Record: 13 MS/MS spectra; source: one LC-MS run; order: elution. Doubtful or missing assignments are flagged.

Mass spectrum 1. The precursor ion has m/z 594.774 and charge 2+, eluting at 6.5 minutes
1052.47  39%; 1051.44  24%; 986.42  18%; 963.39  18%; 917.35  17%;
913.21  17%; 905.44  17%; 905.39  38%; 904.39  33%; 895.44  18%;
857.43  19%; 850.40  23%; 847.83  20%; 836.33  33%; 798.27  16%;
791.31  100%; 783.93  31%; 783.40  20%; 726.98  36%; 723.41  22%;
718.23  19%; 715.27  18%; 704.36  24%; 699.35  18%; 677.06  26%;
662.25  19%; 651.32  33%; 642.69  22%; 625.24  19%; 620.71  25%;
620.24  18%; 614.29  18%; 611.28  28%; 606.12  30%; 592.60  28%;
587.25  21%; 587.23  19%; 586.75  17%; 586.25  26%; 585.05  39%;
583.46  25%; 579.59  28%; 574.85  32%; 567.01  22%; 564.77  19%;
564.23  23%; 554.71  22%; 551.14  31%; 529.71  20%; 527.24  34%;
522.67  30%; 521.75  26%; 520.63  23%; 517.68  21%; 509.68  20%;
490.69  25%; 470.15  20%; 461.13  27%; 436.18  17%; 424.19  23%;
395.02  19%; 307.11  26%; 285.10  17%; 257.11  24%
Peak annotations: y7 at 662.25, y8 +E at 791.31, y9 +I at 904.39, y10 +F at 1051.44, b2 +HF at 285.10, b4 +IE at 527.24, a2 at 257.11
Proposed peptides:
1. HFIEGGDSGNR (prob. 60%)
2. anything else (prob. 40%)

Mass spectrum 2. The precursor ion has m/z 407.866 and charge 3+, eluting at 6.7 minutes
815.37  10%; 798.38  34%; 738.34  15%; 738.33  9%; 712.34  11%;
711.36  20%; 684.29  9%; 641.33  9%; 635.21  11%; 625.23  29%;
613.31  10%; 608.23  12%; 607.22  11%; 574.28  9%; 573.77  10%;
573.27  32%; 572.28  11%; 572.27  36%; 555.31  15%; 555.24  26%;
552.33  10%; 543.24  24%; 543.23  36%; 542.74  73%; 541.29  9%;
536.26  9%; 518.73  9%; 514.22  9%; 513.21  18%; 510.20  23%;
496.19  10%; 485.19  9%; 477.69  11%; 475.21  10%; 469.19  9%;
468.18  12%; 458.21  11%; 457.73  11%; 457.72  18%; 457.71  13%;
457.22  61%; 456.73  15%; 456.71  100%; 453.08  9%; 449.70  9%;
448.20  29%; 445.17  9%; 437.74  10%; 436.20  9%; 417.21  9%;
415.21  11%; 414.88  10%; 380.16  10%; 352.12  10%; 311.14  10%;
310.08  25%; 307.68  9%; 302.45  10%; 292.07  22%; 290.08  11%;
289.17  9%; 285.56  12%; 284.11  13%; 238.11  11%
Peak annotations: y2 +NR at 289.17, y3 +W at 475.21, y4 +P at 572.27, y6 +SR at 815.37, y7^2+ +P at 456.71, y9^2+ +GD at 542.74, b3 +HGD at 310.08, b3-18 at 292.07
Proposed peptides:
1. HGDPSRPWNR (prob. 95%)
Mods: none | Residues the ladder does not order: G2-D3, S5-R6, N9-R10

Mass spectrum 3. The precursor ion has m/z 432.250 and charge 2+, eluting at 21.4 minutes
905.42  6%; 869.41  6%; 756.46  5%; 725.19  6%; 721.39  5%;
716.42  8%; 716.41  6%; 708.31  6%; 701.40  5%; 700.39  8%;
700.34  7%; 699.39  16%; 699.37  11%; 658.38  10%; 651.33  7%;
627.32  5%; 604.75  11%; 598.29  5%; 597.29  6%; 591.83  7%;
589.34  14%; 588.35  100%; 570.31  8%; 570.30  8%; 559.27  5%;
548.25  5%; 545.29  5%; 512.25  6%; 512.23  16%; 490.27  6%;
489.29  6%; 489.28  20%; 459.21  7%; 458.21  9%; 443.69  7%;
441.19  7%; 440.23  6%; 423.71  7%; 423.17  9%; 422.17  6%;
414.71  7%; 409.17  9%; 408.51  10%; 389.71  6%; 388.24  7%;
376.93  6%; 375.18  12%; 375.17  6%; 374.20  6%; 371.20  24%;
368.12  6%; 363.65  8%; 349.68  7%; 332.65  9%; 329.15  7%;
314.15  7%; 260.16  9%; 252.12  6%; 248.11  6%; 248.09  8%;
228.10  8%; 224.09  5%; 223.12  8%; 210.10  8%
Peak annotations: y2 +LK at 260.16, y3 +Q at 388.24, y4 +T at 489.28, y5 +V at 588.35, y6 +Q at 716.42, b3 +FQV at 375.18, y3-17 at 371.20, y5-18 at 570.30, b4-18 at 458.21, a2 at 248.09, b6-18 or y6-17 at 699.37, parent-18^2+ at 423.17, y5 M+1 at 589.34
Proposed peptides:
1. FQVTQLK (prob. 90%)
Mods: none | Residues the ladder does not order: L6-K7

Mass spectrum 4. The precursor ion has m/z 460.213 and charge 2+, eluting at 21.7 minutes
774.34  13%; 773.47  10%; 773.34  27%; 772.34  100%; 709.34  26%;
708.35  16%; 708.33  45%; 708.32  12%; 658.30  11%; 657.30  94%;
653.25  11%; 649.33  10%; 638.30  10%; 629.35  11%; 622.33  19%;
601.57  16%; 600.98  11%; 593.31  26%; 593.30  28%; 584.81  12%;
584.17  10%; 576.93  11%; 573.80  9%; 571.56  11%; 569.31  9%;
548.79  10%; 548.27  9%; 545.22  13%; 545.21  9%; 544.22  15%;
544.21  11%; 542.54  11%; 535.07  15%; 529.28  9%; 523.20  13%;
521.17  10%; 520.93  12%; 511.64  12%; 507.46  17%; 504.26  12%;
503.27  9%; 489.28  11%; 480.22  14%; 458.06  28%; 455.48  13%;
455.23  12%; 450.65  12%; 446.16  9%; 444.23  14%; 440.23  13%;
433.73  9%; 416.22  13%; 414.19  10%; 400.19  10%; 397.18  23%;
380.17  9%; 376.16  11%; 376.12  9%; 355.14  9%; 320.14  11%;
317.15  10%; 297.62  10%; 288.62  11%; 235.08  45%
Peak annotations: y3 +YSK at 397.18, y4 +M[+15.9949] at 544.22, y5 +L at 657.30, y6 +D at 772.34, b3 +FDL at 376.16, b4 +M[+15.9949] at 523.20, y3-17 at 380.17, a2 at 235.08, y5 M+1 at 658.30
Proposed peptides:
1. FDLM[+15.9949]YSK (prob. 85%)
2. anything else (prob. 15%)
Mods: oxidation on M4 | Residues the ladder does not order: Y5-K7

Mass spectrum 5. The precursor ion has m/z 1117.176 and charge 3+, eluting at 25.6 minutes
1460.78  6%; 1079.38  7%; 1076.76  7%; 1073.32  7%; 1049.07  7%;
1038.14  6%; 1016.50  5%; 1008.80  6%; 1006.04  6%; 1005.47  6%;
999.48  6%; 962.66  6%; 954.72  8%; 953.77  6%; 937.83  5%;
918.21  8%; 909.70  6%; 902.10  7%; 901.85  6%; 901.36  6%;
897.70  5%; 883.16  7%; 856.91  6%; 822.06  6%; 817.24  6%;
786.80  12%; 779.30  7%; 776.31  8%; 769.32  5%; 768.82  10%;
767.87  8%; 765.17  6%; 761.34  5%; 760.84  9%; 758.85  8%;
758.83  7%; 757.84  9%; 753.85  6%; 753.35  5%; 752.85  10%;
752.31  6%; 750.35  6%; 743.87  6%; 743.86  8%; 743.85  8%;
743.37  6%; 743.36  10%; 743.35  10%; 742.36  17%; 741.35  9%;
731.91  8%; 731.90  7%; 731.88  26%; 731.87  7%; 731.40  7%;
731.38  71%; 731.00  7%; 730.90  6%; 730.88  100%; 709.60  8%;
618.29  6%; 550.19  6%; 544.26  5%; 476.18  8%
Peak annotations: none
Proposed peptides: not identified

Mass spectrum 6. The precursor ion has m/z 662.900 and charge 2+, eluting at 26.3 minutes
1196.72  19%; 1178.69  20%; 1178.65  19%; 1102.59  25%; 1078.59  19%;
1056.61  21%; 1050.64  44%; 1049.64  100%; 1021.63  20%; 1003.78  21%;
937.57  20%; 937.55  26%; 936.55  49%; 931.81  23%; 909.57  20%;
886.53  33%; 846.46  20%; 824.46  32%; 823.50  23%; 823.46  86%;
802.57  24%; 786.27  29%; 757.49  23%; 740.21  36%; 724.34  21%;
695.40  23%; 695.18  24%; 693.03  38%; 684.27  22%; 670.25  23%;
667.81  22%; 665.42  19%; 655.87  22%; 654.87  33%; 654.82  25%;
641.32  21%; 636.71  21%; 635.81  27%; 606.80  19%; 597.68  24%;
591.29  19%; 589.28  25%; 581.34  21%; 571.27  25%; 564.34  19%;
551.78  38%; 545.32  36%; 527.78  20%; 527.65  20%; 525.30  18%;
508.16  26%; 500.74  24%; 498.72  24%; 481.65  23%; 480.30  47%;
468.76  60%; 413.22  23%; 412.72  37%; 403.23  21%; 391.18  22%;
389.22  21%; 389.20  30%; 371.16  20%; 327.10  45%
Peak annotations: y3 +IEK at 389.20, b4 at 480.30, b5 +T at 581.34, b6 +N at 695.40, b7 +Q at 823.46, b8 +L at 936.55, b8^2+ at 468.76, b9 +I at 1049.64, b10 +E at 1178.69, b5-17 at 564.34, a9 at 1021.63, parent-17^2+ at 654.87, b8 M+1 at 937.55, b9 M+1 at 1050.64
Proposed peptides:
1. RLPITNQLIEK (prob. 80%)
2. anything else (prob. 20%)

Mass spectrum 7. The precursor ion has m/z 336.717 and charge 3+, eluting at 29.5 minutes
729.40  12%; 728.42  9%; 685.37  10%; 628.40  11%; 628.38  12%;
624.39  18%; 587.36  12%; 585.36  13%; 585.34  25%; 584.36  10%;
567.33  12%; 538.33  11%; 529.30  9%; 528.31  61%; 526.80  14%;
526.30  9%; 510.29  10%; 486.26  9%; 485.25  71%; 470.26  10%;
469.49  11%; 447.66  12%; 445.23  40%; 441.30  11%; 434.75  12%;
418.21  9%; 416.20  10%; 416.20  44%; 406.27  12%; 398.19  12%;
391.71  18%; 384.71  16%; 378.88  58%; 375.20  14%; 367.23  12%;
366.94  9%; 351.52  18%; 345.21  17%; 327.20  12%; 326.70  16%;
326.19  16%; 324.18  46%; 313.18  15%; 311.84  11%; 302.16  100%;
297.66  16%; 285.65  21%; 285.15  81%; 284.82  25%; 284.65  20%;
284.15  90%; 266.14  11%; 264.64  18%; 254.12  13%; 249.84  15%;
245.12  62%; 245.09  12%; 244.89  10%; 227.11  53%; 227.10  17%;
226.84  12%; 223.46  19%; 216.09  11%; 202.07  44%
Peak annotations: none
Proposed peptides: no confident match

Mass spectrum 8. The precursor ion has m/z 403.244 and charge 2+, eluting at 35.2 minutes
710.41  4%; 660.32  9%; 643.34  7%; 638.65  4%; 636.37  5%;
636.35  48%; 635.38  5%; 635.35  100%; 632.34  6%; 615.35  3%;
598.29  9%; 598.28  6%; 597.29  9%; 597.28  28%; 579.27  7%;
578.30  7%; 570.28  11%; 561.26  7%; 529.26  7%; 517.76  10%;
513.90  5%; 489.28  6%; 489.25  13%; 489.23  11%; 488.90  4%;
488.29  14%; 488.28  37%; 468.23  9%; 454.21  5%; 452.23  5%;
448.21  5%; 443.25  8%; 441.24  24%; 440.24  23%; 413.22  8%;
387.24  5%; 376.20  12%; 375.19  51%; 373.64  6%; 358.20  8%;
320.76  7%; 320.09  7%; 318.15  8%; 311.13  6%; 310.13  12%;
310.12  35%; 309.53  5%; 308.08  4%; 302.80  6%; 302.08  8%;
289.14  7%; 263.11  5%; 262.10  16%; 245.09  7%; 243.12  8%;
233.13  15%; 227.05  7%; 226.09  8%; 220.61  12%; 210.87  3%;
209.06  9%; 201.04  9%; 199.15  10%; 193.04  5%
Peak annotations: y2 +DK at 262.10, y3 +I at 375.19, y4 +I at 488.28, y5 +F at 635.35, b3 +GLF at 318.15, y3-17 at 358.20, b4-18 at 413.22, y3 M+1 at 376.20
Proposed peptides:
1. GLFIIDK (prob. 35%)
2. anything else (prob. 65%)

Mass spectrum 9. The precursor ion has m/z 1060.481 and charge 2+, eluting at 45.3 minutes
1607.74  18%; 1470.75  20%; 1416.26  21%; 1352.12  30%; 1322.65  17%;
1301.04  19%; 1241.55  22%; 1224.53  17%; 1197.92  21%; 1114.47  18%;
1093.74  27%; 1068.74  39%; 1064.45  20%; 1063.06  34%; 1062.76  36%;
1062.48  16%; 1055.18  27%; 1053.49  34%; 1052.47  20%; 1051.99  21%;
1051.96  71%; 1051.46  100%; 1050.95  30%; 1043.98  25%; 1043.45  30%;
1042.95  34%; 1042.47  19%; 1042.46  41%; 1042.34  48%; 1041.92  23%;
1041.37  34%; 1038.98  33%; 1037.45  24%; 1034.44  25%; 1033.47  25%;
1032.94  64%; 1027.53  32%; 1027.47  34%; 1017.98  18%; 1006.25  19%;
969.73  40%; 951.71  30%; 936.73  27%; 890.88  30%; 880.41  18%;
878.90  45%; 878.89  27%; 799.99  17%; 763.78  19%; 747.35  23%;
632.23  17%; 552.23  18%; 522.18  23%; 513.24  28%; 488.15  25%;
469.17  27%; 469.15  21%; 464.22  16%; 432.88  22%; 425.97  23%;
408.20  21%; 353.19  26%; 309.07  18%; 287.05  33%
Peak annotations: none
Proposed peptides: not identified

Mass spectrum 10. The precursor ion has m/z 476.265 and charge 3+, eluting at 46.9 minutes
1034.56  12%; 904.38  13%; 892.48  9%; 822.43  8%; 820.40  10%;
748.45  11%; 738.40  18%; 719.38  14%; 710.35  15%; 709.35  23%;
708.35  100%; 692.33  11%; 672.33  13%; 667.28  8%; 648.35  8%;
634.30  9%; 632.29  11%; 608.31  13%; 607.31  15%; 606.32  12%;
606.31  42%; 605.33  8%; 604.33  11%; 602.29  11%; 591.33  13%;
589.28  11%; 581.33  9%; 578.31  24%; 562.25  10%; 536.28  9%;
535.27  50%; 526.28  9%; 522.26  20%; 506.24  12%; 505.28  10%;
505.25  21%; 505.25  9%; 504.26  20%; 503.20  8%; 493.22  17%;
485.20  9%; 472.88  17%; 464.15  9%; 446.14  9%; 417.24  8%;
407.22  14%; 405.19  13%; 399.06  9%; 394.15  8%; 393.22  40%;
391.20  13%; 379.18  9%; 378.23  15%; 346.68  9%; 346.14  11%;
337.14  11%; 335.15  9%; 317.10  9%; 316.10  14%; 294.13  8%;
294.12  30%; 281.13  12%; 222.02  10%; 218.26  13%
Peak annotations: y3 +FVK at 393.22, y4 +E at 522.26, y5 +W at 708.35, y7 +AL at 892.48, b3 +GVH at 294.12, b4 +I at 407.22, b5 +Q at 535.27, b6 +A at 606.31, b7 +L at 719.38, b9 +WE at 1034.56, b10^2+ +F at 591.33, y4-18 at 504.26, y4-17 at 505.25, y3 M+1 at 394.15, b5 M+1 at 536.28, y5 M+1 at 709.35
Proposed peptides:
1. GVHIQALWEFVK (prob. 98%)
Mods: none | Residues the ladder does not order: G1-H3, V11-K12

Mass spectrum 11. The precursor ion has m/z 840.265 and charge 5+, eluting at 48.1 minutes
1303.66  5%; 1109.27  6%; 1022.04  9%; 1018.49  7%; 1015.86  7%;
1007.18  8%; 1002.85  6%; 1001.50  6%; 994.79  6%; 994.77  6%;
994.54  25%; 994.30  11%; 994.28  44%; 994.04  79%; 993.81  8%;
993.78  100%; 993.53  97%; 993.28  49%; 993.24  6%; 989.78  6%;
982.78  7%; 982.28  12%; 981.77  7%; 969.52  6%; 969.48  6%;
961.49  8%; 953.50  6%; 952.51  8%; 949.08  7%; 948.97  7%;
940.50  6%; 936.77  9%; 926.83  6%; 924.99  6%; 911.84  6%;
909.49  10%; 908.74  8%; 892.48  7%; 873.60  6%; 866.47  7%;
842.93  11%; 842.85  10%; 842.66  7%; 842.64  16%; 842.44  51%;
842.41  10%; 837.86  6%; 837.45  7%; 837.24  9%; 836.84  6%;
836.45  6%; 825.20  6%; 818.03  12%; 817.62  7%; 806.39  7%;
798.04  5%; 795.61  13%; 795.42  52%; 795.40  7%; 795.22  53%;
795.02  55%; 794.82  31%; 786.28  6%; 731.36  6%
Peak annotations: none
Proposed peptides: not identified

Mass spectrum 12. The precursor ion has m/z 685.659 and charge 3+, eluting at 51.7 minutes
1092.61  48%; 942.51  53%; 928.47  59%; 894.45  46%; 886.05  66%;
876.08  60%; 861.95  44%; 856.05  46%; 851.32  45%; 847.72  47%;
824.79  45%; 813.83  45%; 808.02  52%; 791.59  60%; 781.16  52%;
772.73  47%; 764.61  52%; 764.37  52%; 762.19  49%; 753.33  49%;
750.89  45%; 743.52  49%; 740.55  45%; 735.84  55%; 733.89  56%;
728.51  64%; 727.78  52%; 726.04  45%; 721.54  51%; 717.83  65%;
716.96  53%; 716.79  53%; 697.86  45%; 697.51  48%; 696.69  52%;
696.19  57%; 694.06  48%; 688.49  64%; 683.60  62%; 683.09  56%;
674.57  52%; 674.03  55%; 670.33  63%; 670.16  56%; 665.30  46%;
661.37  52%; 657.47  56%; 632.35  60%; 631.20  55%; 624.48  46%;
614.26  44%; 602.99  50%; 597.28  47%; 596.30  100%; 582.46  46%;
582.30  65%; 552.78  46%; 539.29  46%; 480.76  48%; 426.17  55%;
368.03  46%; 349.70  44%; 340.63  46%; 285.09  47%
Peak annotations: none
Proposed peptides: unassigned

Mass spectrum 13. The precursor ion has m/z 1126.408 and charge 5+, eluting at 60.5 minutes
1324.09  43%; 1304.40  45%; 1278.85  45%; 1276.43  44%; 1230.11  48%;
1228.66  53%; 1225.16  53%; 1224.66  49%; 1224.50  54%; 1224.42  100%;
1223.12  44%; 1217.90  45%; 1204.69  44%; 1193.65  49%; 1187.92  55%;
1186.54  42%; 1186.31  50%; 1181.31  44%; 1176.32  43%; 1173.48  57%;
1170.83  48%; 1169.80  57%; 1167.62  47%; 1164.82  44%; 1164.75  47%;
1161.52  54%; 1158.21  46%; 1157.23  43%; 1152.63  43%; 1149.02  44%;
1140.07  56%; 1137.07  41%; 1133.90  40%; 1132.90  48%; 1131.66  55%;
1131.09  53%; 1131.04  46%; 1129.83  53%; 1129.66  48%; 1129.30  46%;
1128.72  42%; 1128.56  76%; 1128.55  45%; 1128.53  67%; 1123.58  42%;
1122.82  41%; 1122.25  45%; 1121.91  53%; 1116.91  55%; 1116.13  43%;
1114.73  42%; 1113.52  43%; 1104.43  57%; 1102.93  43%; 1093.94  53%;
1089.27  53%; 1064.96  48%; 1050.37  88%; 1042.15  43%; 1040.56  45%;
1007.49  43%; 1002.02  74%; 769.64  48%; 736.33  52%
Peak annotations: none
Proposed peptides: no reliable match

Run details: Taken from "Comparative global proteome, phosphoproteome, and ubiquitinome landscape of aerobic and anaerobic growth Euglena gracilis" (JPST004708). The biological material was derived from Euglena gracilis. enzyme=trypsin. Fragments were measured at unit resolution, so match them within 0.5 m/z.